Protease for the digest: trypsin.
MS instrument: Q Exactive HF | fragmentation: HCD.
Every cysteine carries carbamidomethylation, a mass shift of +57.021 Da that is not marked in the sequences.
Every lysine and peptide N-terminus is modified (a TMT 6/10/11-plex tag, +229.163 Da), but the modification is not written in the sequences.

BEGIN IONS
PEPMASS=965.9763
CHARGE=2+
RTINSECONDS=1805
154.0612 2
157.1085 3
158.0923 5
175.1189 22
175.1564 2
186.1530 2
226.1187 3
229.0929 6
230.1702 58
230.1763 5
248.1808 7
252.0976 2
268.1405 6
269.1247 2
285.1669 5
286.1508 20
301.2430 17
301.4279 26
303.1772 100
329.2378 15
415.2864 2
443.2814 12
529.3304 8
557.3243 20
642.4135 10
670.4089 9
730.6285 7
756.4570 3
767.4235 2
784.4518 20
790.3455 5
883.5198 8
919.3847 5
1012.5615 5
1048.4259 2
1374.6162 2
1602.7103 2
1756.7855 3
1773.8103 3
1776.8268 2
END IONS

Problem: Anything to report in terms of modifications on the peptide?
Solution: No, nothing to report.

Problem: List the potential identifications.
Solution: VNNLNVEENNSGDQR
Posterior probability: 0.99
Also possible: none

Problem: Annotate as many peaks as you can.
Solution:
- 157.1085: y1-H2O
- 158.0923: y1-NH3
- 175.1189: y1
- 229.0929: int. NN
- 230.1702: whole tag
- 285.1669: y2-H2O
- 286.1508: y2-NH3
- 301.2430: a1
- 303.1772: y2
- 329.2378: b1
- 415.2864: a2
- 443.2814: b2
- 529.3304: a3
- 557.3243: b3
- 642.4135: a4
- 670.4089: b4
- 756.4570: a5
- 767.4235: b5-NH3
- 784.4518: b5
- 790.3455: y7
- 883.5198: b6
- 919.3847: y8
- 1012.5615: b7
- 1048.4259: y9
- 1374.6162: y12
- 1602.7103: y14

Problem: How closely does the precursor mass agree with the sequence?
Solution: The m/z calculates to 965.9744, so the error is +1.9 ppm.